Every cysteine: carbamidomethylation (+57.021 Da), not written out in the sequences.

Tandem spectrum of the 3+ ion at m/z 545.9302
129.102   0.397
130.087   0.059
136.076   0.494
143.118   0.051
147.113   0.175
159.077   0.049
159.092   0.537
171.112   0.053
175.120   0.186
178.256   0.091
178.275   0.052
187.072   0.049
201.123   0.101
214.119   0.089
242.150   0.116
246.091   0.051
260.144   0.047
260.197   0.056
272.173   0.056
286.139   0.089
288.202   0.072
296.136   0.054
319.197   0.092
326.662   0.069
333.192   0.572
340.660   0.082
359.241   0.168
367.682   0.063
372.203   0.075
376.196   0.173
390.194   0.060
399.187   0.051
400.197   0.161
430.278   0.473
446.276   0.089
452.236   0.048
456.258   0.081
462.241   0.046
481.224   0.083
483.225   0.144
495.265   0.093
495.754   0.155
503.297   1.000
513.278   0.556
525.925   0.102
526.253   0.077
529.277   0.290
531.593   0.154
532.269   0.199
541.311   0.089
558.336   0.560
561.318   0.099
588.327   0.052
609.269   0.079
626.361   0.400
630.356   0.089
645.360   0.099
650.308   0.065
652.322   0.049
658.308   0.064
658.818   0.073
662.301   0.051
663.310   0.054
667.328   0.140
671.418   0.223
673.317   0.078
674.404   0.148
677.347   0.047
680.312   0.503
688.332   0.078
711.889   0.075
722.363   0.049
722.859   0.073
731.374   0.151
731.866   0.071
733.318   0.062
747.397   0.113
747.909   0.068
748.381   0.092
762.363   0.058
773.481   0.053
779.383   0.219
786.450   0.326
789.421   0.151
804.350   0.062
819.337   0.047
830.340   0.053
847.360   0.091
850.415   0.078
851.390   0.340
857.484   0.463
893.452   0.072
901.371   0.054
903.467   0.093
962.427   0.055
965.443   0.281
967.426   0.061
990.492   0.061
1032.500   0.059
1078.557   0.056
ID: [Carbamyl]-MKETAENYLGHTAK (confidence 80%)
Measured neutral mass: 1634.769 Da
Peak labels: 147.113 y1, 319.197 y3, 456.258 y4, 513.278 y5, 626.361 y6, 789.421 y7, 903.467 y8, 452.236 y8++, 1032.500 y9, 667.328 y12++, 731.374 y13++, 733.318 b6, 847.360 b7, 129.102 y1-H2O, 130.087 y1-NH3, 201.123 y2-NH3, 495.265 y5-H2O, 658.308 y12-H2O++, 658.818 y12-NH3++, 722.363 y13-H2O++, 722.859 y13-NH3++, 830.340 b7-NH3, 296.136 int(GHT), 136.076 immonium Y

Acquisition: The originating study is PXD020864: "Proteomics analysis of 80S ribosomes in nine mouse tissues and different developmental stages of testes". Species sampled: Mus musculus. Experimental condition: material: kidney; time: adult; extract: 80S ribosome (monosome) proteins. Proteins were subjected to digestion with trypsin. Spectra were acquired by HCD fragmentation; the instrument was Orbitrap Fusion Lumos.